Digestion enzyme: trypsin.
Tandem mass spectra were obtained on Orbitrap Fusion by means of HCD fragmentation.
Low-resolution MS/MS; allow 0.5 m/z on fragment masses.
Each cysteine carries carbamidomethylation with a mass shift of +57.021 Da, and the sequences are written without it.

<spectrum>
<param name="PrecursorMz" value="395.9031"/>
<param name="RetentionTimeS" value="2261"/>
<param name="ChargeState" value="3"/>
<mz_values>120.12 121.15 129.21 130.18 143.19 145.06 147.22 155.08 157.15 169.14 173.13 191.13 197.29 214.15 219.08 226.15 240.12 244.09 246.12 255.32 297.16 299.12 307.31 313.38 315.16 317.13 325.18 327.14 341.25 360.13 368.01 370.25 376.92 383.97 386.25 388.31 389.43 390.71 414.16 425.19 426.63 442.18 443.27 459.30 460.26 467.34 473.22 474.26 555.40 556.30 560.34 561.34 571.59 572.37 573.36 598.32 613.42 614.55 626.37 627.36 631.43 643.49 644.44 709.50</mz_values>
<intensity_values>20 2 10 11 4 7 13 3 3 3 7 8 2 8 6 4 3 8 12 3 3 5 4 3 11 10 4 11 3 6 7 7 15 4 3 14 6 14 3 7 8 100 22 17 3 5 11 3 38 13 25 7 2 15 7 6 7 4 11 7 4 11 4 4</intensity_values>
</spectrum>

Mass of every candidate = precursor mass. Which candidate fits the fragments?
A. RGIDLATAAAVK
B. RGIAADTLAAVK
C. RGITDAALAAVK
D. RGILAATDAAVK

A

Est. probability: 0.99
Peak identities: {"b_4": 442.18, "b_5": 555.40, "y_6": 560.34, "b_4 iso1": 443.27, "y_5": 459.30, "b_8-H2O++": 390.71, "y_4": 388.31, "b_5 iso1": 556.30, "y_1": 147.22, "y_2": 246.12, "b_6": 626.37, "b_3": 327.14, "y_1-NH3": 130.18, "y_3": 317.13, "a_1 or y_1-H2O": 129.21, "b_2": 214.15, "y_6 iso1": 561.34, "y_7": 631.43, "y_5 iso1": 460.26}